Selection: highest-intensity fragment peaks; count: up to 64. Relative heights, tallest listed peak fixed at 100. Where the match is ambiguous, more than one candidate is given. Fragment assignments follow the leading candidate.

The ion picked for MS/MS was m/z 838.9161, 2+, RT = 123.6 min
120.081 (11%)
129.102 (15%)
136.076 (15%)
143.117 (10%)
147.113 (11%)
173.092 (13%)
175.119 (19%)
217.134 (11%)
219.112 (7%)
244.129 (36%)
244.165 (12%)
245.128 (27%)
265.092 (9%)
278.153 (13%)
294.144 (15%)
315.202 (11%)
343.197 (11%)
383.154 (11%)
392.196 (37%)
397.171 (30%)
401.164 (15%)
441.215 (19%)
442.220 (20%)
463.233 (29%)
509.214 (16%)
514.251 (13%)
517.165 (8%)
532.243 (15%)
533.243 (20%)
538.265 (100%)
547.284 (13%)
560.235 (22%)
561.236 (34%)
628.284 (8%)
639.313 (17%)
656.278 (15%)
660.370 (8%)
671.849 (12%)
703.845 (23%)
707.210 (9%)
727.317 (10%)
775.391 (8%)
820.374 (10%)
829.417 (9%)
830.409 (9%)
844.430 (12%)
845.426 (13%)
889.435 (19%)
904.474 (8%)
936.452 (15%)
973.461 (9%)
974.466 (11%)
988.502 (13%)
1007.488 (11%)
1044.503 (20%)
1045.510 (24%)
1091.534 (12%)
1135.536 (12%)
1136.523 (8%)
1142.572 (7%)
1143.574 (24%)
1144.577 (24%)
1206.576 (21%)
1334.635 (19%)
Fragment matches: 173.092 b2; 175.119 y1; 244.129 b3; 315.202 a4; 343.197 b4; 547.284 y5; 660.370 y6; 775.391 y7; 830.409 p-NH3 2+; 889.435 y8; 988.502 y9; 1135.536 y10; 1142.572 y11-CH4SO; 1206.576 y11; 1334.635 y12
Candidate peptides: {"TAAVQAM[Oxidation]VNDLGLSDR": "almost certain, 99%"}
Modifications: oxidation on M7; Chemical formula: C68H117N21O26S; Monoisotopic mass: 1675.8199 Da; Precursor mass error: -1.4 ppm; Matched intensity: 21%; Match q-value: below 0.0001; Order not shown by the fragments: T1-A2, G12-D15

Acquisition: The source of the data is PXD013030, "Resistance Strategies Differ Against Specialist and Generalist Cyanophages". Experimental condition: organism: Synechococcus; treatment: cyanophage infection. The sample was digested using trypsin. Fragmentation by HCD; spectra measured on Q Exactive.